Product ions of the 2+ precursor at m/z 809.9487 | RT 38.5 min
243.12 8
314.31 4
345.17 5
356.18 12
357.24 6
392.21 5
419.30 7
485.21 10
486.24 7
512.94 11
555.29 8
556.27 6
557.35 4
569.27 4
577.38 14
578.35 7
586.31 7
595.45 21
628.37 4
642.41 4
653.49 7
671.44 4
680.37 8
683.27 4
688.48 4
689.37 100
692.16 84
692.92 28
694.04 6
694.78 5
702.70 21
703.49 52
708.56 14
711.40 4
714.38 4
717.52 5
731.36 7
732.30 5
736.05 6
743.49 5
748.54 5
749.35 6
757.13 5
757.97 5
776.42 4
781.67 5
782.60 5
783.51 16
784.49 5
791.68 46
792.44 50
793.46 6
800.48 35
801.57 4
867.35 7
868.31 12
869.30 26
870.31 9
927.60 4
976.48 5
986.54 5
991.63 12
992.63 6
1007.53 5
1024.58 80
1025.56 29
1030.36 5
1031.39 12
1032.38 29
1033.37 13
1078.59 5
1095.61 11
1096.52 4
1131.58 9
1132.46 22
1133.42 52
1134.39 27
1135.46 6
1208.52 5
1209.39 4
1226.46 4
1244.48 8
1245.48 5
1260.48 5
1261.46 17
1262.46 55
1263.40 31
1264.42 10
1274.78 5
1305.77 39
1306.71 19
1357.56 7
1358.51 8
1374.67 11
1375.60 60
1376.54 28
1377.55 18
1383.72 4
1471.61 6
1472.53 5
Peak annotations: {"345.17": "y3", "927.60": "y9", "1024.58": "y10", "512.94": "y10(2+)", "1095.61": "y11", "1305.77": "y13", "653.49": "y13(2+)", "717.52": "y14(2+)", "781.67": "y15(2+)", "314.31": "b3", "595.45": "b6", "692.16": "b7", "1031.39": "b10", "1274.78": "b13", "1007.53": "y10-NH3", "1078.59": "y11-NH3", "708.56": "y14-H2O(2+)", "577.38": "b6-H2O", "800.48": "parent-H2O(2+)", "1025.56": "y10 iso1", "1096.52": "y11 iso1", "1306.71": "y13 iso1"}
Candidates:
1. GKQPLAPPELAGDLGR [99%]
Chemical formula: C71H119N21O22
Monoisotopic mass: 1617.8839 Da
Error: -0.6 ppm
Explained intensity: 28%
Bonds covered: 8 of 15
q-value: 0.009
Source protein: pyruvate, phosphate dikinase (CHLRE_17g734548v5, A0A2K3CR97)
Species: Chlamydomonas reinhardtii
Order not fixed by the main ion series: P4-L5, P8-L10, A11-D13, L14-R16

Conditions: Source organism: Chlamydomonas reinhardtii. Experimental condition: run type: fraction series; material: whole cells; fraction: 50. For digestion, trypsin was used. The spectra were recorded with CID fragmentation. Fragment masses are of low resolution, good to about 0.5 m/z.